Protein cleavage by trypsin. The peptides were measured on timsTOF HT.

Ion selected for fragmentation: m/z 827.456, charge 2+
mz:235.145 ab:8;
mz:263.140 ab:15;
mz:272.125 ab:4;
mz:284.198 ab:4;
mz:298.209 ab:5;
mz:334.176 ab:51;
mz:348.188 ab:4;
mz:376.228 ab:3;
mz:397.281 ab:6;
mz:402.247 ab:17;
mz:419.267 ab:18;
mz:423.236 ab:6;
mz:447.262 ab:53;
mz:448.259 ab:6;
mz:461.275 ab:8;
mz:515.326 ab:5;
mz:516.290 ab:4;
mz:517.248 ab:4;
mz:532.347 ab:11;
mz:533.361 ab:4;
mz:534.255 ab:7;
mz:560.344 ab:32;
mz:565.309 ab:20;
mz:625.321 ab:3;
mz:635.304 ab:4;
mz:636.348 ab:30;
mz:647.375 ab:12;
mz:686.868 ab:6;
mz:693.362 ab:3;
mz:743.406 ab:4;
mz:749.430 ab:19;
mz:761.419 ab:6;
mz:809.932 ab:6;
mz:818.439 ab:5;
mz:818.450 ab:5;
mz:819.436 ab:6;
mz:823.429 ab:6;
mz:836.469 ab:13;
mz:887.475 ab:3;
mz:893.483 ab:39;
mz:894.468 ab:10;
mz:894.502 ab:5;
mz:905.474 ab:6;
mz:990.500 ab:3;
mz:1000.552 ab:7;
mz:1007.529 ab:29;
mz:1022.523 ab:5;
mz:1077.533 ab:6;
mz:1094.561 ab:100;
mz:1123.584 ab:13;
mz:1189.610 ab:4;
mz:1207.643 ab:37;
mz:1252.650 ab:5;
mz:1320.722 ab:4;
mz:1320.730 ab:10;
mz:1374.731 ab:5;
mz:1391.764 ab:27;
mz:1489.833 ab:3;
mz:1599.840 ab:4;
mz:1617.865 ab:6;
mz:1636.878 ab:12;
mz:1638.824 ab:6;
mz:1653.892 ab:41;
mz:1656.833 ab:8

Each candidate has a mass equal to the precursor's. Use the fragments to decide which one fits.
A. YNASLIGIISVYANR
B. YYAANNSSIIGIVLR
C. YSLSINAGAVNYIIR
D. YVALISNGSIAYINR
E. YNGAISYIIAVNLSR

The answer is D.

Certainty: 0.99
Peak labels: a2 at 235.145, b2 at 263.140, VAL internal at 284.198, b3 at 334.176, VALI internal at 397.281, y3 at 402.247, a4 at 419.267, b4 at 447.262, IAYI internal at 461.275, a5 at 532.347, b5 at 560.344, y4 at 565.309, y5 at 636.348, b6 at 647.375, b7-H2O at 743.406, y6 at 749.430, b7 at 761.419, b8 at 818.439, prec-H2O 2+ at 818.450, y7-NH3 at 819.436, y7 at 836.469, y8 at 893.483, b9 at 905.474, y9-NH3 at 990.500, b10-H2O at 1000.552, y9 at 1007.529, y10-NH3 at 1077.533, y10 at 1094.561, y11 at 1207.643, b12 at 1252.650, y12 at 1320.730, y13-NH3 at 1374.731, y13 at 1391.764, prec at 1653.892